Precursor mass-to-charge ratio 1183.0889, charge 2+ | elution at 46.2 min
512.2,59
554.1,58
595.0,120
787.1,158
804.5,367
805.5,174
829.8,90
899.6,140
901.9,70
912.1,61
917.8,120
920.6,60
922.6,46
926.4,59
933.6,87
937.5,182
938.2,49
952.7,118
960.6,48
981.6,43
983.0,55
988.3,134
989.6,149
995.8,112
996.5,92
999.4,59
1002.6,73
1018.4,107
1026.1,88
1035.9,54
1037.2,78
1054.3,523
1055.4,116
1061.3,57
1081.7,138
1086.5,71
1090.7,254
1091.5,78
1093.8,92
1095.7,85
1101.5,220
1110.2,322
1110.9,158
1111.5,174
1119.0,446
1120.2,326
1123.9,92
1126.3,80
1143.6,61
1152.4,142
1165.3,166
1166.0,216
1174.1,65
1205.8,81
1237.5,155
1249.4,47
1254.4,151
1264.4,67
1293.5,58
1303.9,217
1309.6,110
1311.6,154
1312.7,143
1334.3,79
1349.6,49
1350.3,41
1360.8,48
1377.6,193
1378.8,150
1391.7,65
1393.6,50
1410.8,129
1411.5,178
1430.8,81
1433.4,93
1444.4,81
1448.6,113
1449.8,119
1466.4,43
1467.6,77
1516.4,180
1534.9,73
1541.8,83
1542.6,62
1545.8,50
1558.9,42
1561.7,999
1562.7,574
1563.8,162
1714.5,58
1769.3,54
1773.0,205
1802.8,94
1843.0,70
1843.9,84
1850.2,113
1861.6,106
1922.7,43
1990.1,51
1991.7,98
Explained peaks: {"y(7)": 804.5, "y(11)": 1254.4, "y(12) +G": 1311.6, "y(13) +V": 1410.8, "y(14) +M": 1541.8, "y(16) +SC[Propionamide]": 1802.8, "y(16)²⁺": 901.9, "y(18)²⁺ +TF": 1026.1, "y(19)²⁺ +E": 1090.7, "y(20)²⁺ +G": 1119.0, "b(9)": 1054.3, "b(10) +G": 1111.5, "b(12) +HE": 1377.6, "b(13) +A": 1448.6, "b(14) +L": 1561.7, "b(17) +PLA": 1843.0, "b(18) +F": 1990.1, "y(11)-NH3": 1237.5, "y(13)-NH3": 1393.6, "y(19)-H2O²⁺": 1081.7, "b(8)-H2O": 937.5, "b(8)-NH3": 938.2, "a(12)": 1349.6, "b(20)²⁺ or y(20)-H2O²⁺": 1110.2, "precursor-H2O²⁺": 1174.1, "y(7) isotope": 805.5, "b(9) isotope": 1055.4, "y(12) isotope": 1312.7, "b(12) isotope": 1378.8, "b(14) isotope": 1562.7, "b(17) isotope": 1843.9}
Peptide matches: {"KGETFSC[Propionamide]MVGHEALPLAFTQK": "75%"}
Measured neutral mass: 2364.163 Da

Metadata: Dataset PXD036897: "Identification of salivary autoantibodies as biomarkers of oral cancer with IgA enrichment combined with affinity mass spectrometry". The specimen is from Homo sapiens. Sample details: run type: fraction series; strain: OECM-1 and SCC4 cell lysate (mixed); material: antigens immunoprecipitated with salivary IgA; treatment: pull-down with pooled salivary IgA (peptide M beads); extract: SDS-PAGE in-gel tryptic digest; fraction: gel slice 05. Proteolysis: trypsin. How were the spectra acquired? On LTQ Orbitrap XL, using CID. Fragment masses are of low resolution, good to about 0.5 m/z.